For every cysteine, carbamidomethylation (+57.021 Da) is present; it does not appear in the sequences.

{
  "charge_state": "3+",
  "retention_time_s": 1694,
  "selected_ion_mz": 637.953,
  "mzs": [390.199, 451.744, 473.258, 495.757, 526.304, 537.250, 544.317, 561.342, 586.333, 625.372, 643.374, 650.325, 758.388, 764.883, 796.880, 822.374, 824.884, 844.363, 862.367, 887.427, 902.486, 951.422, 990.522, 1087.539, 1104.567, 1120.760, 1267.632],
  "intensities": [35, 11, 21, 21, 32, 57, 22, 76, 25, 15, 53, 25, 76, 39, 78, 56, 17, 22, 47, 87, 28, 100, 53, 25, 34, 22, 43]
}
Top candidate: DGM[Oxidation]PTKDTVEGDLM[Oxidation]SQR
Confidence in the match: fairly confident, 90%
Alternative assignments: n/a
Modified residues: oxidation on M3 and oxidation on M14; Formula: C75H126N22O32S2; Theoretical neutral mass: 1910.8350 Da; Bonds covered: 6 of 16; Order not shown by the fragments: D1-M3, P4-T8, G11-D12, M14-R17
Annotation: 537.25 is y4, 586.33 is y5-CH4SO, 650.33 is y5, 764.88 is y14-CH4SO^2, 796.88 is y14^2, 822.37 is y7, 844.36 is b8-H2O, 862.37 is b8, 951.42 is y8, 1087.54 is y10-CH4SO

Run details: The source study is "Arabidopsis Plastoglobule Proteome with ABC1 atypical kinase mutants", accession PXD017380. Organism: Arabidopsis thaliana. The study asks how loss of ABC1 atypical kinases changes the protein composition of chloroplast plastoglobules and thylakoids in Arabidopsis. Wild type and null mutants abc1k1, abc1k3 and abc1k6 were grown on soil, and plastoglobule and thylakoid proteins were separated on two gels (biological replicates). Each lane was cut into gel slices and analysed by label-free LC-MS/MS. The sample: strain: Col-0; time: 2.5 weeks growth; medium: soil, 16 hour photoperiod. The digest was prepared with trypsin. The mass spectrometer used for acquisition was Q Exactive.